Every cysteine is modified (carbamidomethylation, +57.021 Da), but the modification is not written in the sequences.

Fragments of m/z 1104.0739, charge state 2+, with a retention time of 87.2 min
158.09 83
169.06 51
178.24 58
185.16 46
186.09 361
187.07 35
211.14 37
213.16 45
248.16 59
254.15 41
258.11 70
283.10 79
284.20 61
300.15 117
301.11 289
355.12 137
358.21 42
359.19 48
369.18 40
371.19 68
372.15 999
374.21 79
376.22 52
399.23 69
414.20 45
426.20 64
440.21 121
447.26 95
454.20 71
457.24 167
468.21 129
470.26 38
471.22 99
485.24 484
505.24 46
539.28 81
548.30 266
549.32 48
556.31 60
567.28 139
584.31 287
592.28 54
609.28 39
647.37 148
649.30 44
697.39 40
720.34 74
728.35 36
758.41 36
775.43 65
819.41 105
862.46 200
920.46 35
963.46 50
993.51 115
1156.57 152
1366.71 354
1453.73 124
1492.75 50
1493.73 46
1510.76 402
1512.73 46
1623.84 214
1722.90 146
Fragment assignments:
- 248.16: y2+ +TK
- 376.22: y3+ +Q
- 447.26: y4+ +A
- 548.30: y5+ +T
- 647.37: y6+ +V
- 775.43: y7+ +Q
- 862.46: y8+ +S
- 993.51: y9+ +M
- 1156.57: y10+ +Y
- 1366.71: y12+ +PI
- 1453.73: y13+ +S
- 1510.76: y14+ +G
- 1623.84: y15+ +I
- 1722.90: y16+ +V
- 186.09: b2+ +NA
- 301.11: b3+ +D
- 372.15: b4+ +A
- 485.24: b5+ +I
- 584.31: b6+ +V
- 697.39: b7+ +I
- 358.21: y3-H2O+
- 359.19: y3-NH3+
- 758.41: y7-NH3+
- 1492.75: y14-H2O+
- 1493.73: y14-NH3+
- 169.06: b2-NH3+
- 283.10: b3-H2O+
- 355.12: b4-NH3+
- 468.21: b5-NH3+
- 567.28: b6-NH3+
- 158.09: a2+
- 457.24: a5+
- 556.31: a6+
- 185.16: int. IV-CO
- 187.07: int. AD
- 211.14: int. PI
- 213.16: int. IV
- 258.11: int. ADA
- 284.20: int. AIV
- 300.15: int. DAI
- 371.19: int. ADAI
- 374.21: int. PIY
- 399.23: int. DAIV
- 592.28: int. PIYMS
- 720.34: int. PIYMSQ
Proposed peptide: NADAIVIGSPIYMSQVTAQTK
Estimated probability: 99%
PTMs: none | Monoisotopic mass: 2206.1304 Da | Explained intensity: 86% | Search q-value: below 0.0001 | Order not fixed by the main ion series: N1-A2, P10-I11, T20-K21

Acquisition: The origin of the sample is Moorella thermoacetica ATCC 39073. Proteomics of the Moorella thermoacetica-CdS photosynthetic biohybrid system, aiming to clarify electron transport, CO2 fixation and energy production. Conditions of this sample: strain: ATCC 39073. Proteolysis was carried out with trypsin. MS2 spectra: HCD, acquired on Orbitrap Fusion Lumos.